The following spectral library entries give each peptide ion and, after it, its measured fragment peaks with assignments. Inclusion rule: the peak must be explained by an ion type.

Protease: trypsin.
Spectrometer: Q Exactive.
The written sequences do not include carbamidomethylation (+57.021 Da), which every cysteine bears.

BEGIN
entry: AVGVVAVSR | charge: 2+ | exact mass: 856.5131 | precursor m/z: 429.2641
112.087:3 <imm(R-NH3)>
129.103:49 <internal-VG-CO>
143.118:80 <a2>
157.097:4 <internal-VG>
171.113:31 <b2>
175.119:22 <y1>
228.134:27 <b3>
245.125:11 <y2-NH3>
256.166:14 <internal-VGV>
262.152:4 <y2>
299.207:7 <a4>
327.203:16 <b4>
361.221:6 <y3>
415.232:2 <y4-NH3>
432.257:27 <y4>
531.325:53 <y5>
630.391:6 <y6>
687.415:100 <y7>
END
Est. probability: 0.99

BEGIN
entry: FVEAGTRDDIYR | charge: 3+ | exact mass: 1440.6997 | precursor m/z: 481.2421
102.056:5 <imm(E)>
112.088:4 <imm(R-NH3)>
120.081:100 <imm(F)>
136.076:12 <imm(Y)>
158.093:6 <y1-NH3>
175.120:27 <y1>
219.150:23 <a2>
321.155:4 <y2-NH3>
451.268:10 <y3>
647.824:6 <y11(2+)>
1066.530:16 <y9>
1177.559:5 <y10-H2O>
1195.575:33 <y10>
END
Est. probability: 0.99